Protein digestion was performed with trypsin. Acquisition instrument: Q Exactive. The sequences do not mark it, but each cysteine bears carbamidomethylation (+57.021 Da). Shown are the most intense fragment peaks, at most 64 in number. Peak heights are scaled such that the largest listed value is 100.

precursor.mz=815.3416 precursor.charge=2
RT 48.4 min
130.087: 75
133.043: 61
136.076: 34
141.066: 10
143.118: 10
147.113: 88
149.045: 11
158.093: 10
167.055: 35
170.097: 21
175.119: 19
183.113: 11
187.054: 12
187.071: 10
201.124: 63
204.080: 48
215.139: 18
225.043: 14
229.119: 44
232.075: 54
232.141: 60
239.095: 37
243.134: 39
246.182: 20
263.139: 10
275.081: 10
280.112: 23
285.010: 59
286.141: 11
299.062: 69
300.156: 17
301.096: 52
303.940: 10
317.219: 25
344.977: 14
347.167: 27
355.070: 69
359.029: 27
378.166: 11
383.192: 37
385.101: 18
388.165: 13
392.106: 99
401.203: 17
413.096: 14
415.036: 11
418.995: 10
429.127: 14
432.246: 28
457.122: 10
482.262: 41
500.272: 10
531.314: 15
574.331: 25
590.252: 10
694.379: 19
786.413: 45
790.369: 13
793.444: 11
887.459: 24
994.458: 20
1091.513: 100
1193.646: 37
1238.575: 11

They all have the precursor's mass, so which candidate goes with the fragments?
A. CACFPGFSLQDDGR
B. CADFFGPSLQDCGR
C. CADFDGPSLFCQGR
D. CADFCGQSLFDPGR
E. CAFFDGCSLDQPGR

Answer A: CACFPGFSLQDDGR. Matched b and y ions per candidate: 10 for A, 3 for B, 3 for C, 3 for D and 3 for E.

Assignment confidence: very high
Interpreted peaks: 175.119 (y1) | 232.141 (y2) | 347.167 (y3) | 590.252 (y5) | 790.369 (y7) | 994.458 (y9) | 1091.513 (y10) | 1238.575 (y11) | 232.075 (b2) | 392.106 (b3) | 158.093 (y1-NH3) | 133.043 (a1) | 204.080 (a2)